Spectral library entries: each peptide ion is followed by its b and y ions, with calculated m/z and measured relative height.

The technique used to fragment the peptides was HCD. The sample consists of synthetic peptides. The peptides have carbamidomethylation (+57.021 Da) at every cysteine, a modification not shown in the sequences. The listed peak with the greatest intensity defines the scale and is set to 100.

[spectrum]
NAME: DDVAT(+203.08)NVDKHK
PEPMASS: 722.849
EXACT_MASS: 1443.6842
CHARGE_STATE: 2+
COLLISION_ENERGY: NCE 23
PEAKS
1115.57 : 12% <y8>,
740.40 : 14% <y6>,
665.34 : 42% <y10++>,
649.80 : 28% <b10++>,
607.82 : 100% <y9++>,
558.29 : 13% <y8++>,
527.29 : 10% <y4>,
412.27 : 99% <y3>,
330.13 : 32% <b3>,
284.17 : 71% <y2>,
147.11 : 40% <y1>

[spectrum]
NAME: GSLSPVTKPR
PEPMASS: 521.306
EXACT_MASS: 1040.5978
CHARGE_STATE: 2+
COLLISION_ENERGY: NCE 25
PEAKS
897.55 : 3% <y8>,
784.47 : 26% <y7>,
770.44 : 2% <b8>,
697.44 : 100% <y6>,
642.35 : 2% <b7>,
600.38 : 5% <y5>,
541.30 : 2% <b6>,
501.31 : 9% <y4>,
492.80 : 5% <y9++>,
449.28 : 17% <y8++>,
442.23 : 2% <b5>,
400.27 : 4% <y3>,
392.74 : 49% <y7++>,
349.22 : 54% <y6++>,
345.18 : 33% <b4>,
272.17 : 7% <y2>,
258.14 : 12% <b3>,
175.12 : 2% <y1>,
145.06 : 2% <b2>

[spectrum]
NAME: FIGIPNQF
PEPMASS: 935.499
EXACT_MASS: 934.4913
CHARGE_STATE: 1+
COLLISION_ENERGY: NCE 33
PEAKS
642.36 : 1% <b6>,
618.32 : 3% <y5>,
505.24 : 100% <y4>,
431.27 : 3% <b4>,
408.19 : 12% <y3>,
318.18 : 39% <b3>,
294.14 : 26% <y2>,
261.16 : 18% <b2>,
166.09 : 1% <y1>